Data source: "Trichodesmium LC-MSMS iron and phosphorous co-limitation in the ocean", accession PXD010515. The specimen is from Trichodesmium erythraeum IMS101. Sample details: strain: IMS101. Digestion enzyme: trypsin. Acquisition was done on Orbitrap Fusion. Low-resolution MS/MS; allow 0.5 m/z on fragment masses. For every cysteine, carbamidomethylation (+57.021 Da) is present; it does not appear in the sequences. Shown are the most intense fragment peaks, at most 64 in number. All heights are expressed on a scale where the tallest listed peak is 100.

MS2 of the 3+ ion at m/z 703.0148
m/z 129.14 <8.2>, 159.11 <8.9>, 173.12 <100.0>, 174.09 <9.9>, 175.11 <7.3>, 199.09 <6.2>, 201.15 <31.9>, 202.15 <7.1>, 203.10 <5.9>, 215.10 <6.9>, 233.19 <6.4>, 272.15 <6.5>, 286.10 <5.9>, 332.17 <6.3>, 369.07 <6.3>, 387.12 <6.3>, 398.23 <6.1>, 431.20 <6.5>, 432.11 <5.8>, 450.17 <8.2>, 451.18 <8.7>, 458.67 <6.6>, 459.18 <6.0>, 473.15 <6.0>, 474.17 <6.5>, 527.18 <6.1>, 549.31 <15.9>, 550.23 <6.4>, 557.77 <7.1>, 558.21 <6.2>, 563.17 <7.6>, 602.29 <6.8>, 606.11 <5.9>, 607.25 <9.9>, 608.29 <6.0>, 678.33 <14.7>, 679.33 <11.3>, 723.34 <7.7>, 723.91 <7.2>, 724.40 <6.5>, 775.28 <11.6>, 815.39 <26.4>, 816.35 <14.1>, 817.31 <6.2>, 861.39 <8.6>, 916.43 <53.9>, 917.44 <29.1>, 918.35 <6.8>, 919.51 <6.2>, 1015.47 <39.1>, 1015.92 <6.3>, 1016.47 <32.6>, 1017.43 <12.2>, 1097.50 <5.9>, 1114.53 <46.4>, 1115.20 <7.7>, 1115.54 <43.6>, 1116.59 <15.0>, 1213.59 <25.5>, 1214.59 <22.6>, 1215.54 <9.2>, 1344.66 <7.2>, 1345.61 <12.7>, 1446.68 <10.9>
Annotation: 450.17: y4+; 549.31: y5+ +V; 678.33: y6+ +E; 815.39: y7+ +H; 916.43: y8+ +T; 458.67: y8++; 1015.47: y9+ +V; 1114.53: y10+ +V; 557.77: y10++; 1213.59: y11+ +V; 607.25: y11++; 1344.66: y12+ +M; 723.34: y13++ +T; 861.39: y16++ +SGM; 201.15: b2+ +SL; 272.15: b3+ +A; 387.12: b4+ +D; 474.17: b5+ +S; 1097.50: y10-NH3+; 369.07: b4-H2O+; 173.12: a2+; 550.23: y5+ isotope; 816.35: y7+ isotope; 917.44: y8+ isotope; 1214.59: y11+ isotope
ID: SLADSGMTMVVVTHEVGFAR (99%)
Molecular formula: C90H147N25O29S2 | Calculated monoisotopic mass: 2106.0238 Da | Intensity explained: 59% | Cleavages seen: 14 of 19 | Precursor neutral mass: 2106.023 Da | Residues the ladder does not order: S1-L2, G6-M7, G17-R20